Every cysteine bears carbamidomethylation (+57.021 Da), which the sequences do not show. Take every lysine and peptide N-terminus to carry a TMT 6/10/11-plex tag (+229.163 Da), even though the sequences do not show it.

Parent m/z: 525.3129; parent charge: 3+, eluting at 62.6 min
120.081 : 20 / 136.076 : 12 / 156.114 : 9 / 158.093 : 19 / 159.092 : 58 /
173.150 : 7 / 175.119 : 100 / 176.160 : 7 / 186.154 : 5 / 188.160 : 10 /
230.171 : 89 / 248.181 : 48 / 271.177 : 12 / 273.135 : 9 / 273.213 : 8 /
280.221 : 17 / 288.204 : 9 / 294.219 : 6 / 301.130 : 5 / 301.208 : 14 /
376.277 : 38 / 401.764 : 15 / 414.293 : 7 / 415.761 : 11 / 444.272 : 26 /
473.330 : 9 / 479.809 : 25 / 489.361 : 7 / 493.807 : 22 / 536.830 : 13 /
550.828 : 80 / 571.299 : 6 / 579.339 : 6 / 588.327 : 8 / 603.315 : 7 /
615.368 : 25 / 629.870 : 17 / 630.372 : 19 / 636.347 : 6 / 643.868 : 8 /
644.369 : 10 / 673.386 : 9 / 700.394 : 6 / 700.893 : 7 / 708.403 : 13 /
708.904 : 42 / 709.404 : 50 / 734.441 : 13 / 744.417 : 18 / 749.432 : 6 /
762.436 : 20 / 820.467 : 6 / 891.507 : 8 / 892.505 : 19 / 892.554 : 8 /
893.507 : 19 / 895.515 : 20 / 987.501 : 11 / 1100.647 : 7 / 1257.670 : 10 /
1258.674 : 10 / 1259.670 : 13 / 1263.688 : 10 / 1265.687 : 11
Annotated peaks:
175.119  y1 +R
288.204  y2 +L
588.327  y4 +NW
744.417  y6 +GV
987.501  y8 +NE
294.219  b1++ +K
415.761  b3++ +NE
444.272  b4++ +G
493.807  b5++ +V
1100.647  b6 +N
550.828  b6++
643.868  b7++ +W
158.093  y1-NH3
271.177  y2-NH3
571.299  y4-NH3
159.092  immonium W
230.171  tag ion
644.369  b7++ isotope
Matches:
1. KNEGVNWLR | 99%
Calculated monoisotopic mass: 1572.9142 Da
Precursor error: +1.7 ppm
Explained intensity: 43%
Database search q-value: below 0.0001
Residues whose order the peaks leave open: N2-E3

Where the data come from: Taxon: Mus musculus. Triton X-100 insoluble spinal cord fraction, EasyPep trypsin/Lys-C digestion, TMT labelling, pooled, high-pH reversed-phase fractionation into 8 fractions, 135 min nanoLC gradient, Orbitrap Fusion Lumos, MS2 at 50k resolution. The sample: material: spinal cord, Triton X-100 insoluble fraction; extract: 0.5% Triton X-100 insoluble fraction. The enzyme used for digestion was trypsin. MS used: Orbitrap Fusion Lumos.